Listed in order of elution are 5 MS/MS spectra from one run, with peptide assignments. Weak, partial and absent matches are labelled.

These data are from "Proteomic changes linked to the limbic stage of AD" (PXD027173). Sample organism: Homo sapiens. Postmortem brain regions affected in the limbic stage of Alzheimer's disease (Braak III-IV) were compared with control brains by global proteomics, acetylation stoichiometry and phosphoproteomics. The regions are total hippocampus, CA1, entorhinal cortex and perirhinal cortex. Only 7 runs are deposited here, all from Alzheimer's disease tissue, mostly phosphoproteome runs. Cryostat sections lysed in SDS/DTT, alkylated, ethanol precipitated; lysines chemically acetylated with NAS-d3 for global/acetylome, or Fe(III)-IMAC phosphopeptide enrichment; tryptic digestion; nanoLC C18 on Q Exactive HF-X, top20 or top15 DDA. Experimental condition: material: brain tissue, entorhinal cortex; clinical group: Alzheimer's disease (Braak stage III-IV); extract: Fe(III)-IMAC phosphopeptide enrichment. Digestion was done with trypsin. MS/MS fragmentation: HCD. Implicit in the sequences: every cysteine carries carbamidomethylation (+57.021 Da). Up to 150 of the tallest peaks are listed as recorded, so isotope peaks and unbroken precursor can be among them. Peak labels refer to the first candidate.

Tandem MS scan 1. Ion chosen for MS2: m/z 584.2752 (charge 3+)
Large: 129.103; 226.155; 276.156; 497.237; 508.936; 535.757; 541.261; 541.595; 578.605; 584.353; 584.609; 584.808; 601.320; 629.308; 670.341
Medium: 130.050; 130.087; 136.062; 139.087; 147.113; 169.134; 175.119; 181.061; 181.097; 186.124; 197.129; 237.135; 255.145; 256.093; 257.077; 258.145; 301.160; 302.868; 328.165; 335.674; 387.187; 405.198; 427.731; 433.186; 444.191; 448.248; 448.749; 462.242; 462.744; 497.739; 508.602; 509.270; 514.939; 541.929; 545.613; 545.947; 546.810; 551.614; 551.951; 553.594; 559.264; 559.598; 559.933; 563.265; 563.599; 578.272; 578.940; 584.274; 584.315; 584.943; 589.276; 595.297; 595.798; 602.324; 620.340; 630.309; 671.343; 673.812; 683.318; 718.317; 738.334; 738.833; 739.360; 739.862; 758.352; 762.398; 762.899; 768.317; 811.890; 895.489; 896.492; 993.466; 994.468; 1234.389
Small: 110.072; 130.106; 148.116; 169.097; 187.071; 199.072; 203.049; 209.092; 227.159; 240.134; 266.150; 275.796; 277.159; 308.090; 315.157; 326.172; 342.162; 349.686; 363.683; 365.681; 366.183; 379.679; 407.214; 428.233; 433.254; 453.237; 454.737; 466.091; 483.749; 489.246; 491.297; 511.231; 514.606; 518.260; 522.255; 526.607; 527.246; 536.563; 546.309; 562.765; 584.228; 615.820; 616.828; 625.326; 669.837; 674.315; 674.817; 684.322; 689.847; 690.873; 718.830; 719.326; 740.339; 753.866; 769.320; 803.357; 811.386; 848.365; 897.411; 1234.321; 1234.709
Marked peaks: -
Best candidate: unidentified
Precursor neutral mass: 1749.804 Da

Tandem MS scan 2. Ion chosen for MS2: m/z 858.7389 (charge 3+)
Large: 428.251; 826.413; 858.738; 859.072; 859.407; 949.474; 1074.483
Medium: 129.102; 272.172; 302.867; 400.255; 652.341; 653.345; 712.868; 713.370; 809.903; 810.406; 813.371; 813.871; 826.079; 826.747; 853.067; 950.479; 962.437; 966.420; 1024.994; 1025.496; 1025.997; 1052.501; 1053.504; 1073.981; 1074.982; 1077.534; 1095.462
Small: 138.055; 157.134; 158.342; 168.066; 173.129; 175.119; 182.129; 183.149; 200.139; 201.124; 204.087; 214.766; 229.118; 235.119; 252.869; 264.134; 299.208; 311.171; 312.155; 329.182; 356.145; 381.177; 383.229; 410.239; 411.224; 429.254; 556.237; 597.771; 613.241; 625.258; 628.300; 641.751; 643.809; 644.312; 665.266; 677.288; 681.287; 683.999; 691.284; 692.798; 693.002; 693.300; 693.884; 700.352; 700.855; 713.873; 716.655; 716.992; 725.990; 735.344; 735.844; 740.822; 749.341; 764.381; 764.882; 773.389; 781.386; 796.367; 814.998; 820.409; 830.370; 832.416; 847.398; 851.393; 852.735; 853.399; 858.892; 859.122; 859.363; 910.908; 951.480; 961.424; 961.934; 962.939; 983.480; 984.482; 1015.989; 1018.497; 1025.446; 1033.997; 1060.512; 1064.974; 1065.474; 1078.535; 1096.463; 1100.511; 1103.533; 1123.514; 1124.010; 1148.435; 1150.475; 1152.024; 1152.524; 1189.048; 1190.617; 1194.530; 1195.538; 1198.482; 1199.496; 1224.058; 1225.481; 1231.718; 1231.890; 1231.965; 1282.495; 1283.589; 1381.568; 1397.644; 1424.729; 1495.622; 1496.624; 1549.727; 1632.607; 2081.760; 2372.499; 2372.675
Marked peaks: 175.12 = y1 +R; 272.17 = y2 +P; 652.34 = y6; 781.39 = y7 +E; 949.47 = y9 +PA; 1077.53 = y10 +Q; 1190.62 = y11 +L; 1424.73 = y13 +PH; 712.87 = y13++; 796.37 = y14++ +S[+79.9663]; 910.91 = y17++ +GGD; 961.42 = y18++ +T; 1025.45 = y20++ +GA; 1073.98 = y21++ +P; 1123.51 = y22++ +V; 200.14 = b2 +KA; 329.18 = b3 +E; 428.25 = b4 +V; 983.48 = b11; 1150.48 = b12 +S[+79.9663]; 692.80 = b14++ +PH; 749.34 = b15++ +L; 813.37 = b16++ +Q; 961.93 = b19++ +PAE; 1152.02 = b23++; 1060.51 = y10-NH3; 1024.99 = y21-H3PO4++; 1064.97 = y21-H2O++; 1065.47 = y21-NH3++; 182.13 = b2-H2O; 311.17 = b3-H2O; 312.16 = b3-NH3; 410.24 = b4-H2O; 411.22 = b4-NH3; 1052.50 = b12-H3PO4; 643.81 = b14-H3PO4++; 700.35 = b15-H3PO4++; 740.82 = b15-NH3++; 764.38 = b16-H3PO4++; 400.26 = a4; 826.08 = precursor-H3PO4+++; 852.74 = precursor-H2O+++; 853.07 = precursor-NH3+++; 858.74 = precursor+++; 201.12 = internal EV-CO; 229.12 = internal EV; 235.12 = internal PH; 381.18 = internal EPPG; 429.25 = b4 iso1; 644.31 = b14-H3PO4++ iso1; 653.35 = y6 iso1; 693.30 = b14++ iso1; 700.86 = b15-H3PO4++ iso1; 713.37 = y13++ iso1; 713.87 = y13++ iso2; 764.88 = b16-H3PO4++ iso1; 813.87 = b16++ iso1; 826.41 = precursor-H3PO4+++ iso1; 826.75 = precursor-H3PO4+++ iso2; 853.40 = precursor-NH3+++ iso1; 859.07 = precursor+++ iso1; 859.41 = precursor+++ iso2; 950.48 = y9 iso1; 951.48 = y9 iso2; 962.44 = b19++ iso1; 962.94 = b19++ iso2; 984.48 = b11 iso1; 1025.50 = y21-H3PO4++ iso1; 1026.00 = y21-H3PO4++ iso2; 1053.50 = b12-H3PO4 iso1; 1074.48 = y21++ iso1; 1074.98 = y21++ iso2; 1078.54 = y10 iso1; 1124.01 = y22++ iso1; 1152.52 = b23++ iso1
Best candidate: KAEVPGATGGDS[+79.9663]PHLQPAEPPGEPR (almost certain, 99%)
Mods: phosphorylation on S12
Precursor error: +1.4 ppm
Cleavages seen: 15 of 24
Precursor neutral mass: 2573.195 Da

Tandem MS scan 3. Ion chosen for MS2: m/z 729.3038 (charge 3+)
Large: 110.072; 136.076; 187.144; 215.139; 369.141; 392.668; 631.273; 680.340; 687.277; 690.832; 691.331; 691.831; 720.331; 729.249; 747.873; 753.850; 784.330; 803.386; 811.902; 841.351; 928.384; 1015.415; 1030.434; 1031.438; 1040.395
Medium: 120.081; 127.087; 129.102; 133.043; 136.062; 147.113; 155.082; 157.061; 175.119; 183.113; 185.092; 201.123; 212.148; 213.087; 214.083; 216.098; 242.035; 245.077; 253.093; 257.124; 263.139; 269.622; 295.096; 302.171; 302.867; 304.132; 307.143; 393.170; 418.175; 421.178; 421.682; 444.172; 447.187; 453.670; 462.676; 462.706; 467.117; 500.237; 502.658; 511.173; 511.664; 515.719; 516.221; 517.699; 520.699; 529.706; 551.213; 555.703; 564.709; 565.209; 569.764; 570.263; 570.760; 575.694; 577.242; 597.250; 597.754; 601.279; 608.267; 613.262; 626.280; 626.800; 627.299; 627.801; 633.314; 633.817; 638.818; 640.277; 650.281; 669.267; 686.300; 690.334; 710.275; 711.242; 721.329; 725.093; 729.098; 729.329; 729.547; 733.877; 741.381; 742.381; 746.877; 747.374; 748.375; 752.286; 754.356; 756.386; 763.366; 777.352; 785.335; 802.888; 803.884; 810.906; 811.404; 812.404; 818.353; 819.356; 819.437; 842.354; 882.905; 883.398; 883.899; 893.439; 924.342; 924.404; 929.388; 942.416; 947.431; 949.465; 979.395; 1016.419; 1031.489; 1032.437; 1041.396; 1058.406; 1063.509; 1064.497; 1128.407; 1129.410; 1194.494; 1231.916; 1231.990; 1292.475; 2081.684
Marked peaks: 295.10 = y2 +M[+15.9949]E; 687.28 = y6; 784.33 = y7 +P; 392.67 = y7++; 841.35 = y8 +G; 421.18 = y8++; 928.38 = y9 +S; 1015.42 = y10 +S; 215.14 = b2 +TL; 302.17 = b3 +S; 1058.41 = b10; 669.27 = y6-H2O; 720.33 = y7-CH4SO; 777.35 = y8-CH4SO; 1064.50 = y11-CH4SO; 500.24 = b5-NH3; 1040.40 = b10-H2O; 187.14 = a2; 110.07 = immonium H; 393.17 = y7++ iso1; 421.68 = y8++ iso1; 721.33 = y7-CH4SO iso1; 785.34 = y7 iso1; 842.35 = y8 iso1; 929.39 = y9 iso1; 1016.42 = y10 iso1; 1041.40 = b10-H2O iso1
Best candidate: TLSQSS[+79.9663]ESGTLSSGPPGHTM[+15.9949]E (less likely, 30%); or TLSQSSES[+79.9663]GTLSSGPPGHTM[+15.9949]E (less likely, 30%); or TLSQS[+79.9663]SESGTLSSGPPGHTM[+15.9949]E (less likely, 20%); or TLSQS[+79.9663]SESGTLSSGPP[+15.9949]GHTME (less likely, 5%); or other (less likely, 15%)
Positional isomers that this scan does not fully resolve.
Precursor neutral mass: 2184.890 Da

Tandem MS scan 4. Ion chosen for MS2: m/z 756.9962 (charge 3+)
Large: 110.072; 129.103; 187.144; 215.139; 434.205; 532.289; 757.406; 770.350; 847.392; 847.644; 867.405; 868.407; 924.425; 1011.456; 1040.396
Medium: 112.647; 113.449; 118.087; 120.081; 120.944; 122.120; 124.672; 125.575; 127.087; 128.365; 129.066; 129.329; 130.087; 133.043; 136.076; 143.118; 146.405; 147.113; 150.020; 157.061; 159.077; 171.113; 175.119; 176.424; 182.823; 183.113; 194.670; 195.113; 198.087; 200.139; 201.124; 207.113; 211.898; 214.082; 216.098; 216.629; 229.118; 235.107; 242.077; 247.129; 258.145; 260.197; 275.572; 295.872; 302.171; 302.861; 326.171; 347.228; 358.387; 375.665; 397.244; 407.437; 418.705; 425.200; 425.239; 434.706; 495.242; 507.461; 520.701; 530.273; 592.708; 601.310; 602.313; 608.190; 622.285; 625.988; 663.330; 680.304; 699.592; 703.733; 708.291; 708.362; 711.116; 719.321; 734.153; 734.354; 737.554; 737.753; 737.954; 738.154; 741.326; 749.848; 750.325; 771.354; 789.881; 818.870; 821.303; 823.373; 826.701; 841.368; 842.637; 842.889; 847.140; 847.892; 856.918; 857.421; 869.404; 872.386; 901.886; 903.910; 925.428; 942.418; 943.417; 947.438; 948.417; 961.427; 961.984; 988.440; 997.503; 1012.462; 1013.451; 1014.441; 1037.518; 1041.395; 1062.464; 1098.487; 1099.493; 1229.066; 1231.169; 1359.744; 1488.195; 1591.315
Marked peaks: 118.09 = y1 +V; 247.13 = y2 +E; 770.35 = y7; 867.41 = y8 +P; 434.21 = y8++; 924.43 = y9 +G; 1011.46 = y10 +S; 1098.49 = y11 +S; 215.14 = b2 +TL; 302.17 = b3 +S; 229.12 = y2-H2O; 425.20 = y8-H2O++; 1040.40 = b10-H2O; 187.14 = a2; 110.07 = immonium H; 434.71 = y8++ iso1; 771.35 = y7 iso1; 868.41 = y8 iso1; 869.40 = y8 iso2; 925.43 = y9 iso1; 1012.46 = y10 iso1; 1041.40 = b10-H2O iso1; 1099.49 = y11 iso1
Best candidate: TLSQS[+79.9663]SESGTLSSGPPGHTMEV (less likely, 35%); or TLSQSS[+79.9663]ESGTLSSGPPGHTMEV (less likely, 25%); or TLSQSSES[+79.9663]GTLSSGPPGHTMEV (less likely, 20%); or TLSQSSESGT[+79.9663]LSSGPPGHTMEV (less likely, 5%); or other (less likely, 15%)
Positional isomers that this scan does not fully resolve.
Precursor neutral mass: 2267.967 Da

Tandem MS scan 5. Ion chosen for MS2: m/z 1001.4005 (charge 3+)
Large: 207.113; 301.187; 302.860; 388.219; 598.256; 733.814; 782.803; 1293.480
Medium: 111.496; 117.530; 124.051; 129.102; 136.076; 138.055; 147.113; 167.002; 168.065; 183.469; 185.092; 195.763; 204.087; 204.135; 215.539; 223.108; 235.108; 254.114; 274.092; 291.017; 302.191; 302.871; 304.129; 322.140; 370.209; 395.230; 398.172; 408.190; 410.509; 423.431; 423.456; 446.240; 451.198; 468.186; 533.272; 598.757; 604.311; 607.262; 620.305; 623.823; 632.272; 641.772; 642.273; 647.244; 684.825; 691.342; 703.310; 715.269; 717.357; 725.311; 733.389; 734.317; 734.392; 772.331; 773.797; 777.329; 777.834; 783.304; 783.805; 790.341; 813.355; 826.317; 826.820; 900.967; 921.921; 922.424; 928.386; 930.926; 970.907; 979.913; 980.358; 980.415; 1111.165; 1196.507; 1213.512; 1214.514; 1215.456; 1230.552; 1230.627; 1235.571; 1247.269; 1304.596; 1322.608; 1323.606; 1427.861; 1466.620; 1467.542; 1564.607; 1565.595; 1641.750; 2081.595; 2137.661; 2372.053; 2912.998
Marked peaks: 147.11 = y1 +K; 204.14 = y2 +G; 301.19 = y3 +P; 388.22 = y4 +S; 813.36 = y7 +PT[+79.9663]F; 980.36 = y8 +S[+79.9663]; 1293.48 = y11 +PSE; 647.24 = y11++; 1467.54 = y13 +SS; 1564.61 = y14 +P; 782.80 = y14++; 826.32 = y15++ +S; 979.91 = y18++ +PPL; 235.11 = b2 +AY; 322.14 = b3 +S; 632.27 = b5 +YF; 703.31 = b6 +A; 790.34 = b7 +S; 129.10 = y1-H2O; 370.21 = y4-H2O; 398.17 = y7-H2O++; 598.26 = y11-H3PO4++; 641.77 = y12-H3PO4++; 1466.62 = y14-H3PO4; 733.81 = y14-H3PO4++; 773.80 = y14-H2O++; 777.33 = y15-H3PO4++; 930.93 = y18-H3PO4++; 970.91 = y18-H2O++; 304.13 = b3-H2O; 772.33 = b7-H2O; 207.11 = a2; 185.09 = internal SP; 395.23 = internal PPLS; 136.08 = immonium Y; 302.19 = y3 iso1; 598.76 = y11-H3PO4++ iso1; 734.32 = y14-H3PO4++ iso1; 777.83 = y15-H3PO4++ iso1; 783.30 = y14++ iso1; 783.81 = y14++ iso2; 826.82 = y15++ iso1; 980.42 = y18++ iso1
Best candidate: AYSYFASSS[+79.9663]PPLSPSSPSES[+79.9663]PT[+79.9663]FSPGK (about even, 45%); or AYSYFASS[+79.9663]SPPLSPSSPSES[+79.9663]PTFS[+79.9663]PGK (about even, 40%); or AYSYFASS[+79.9663]SPPLSPSSPSES[+79.9663]PT[+79.9663]FSPGK (less likely, 5%)
Positional isomers that this scan does not fully resolve.
Precursor neutral mass: 3001.180 Da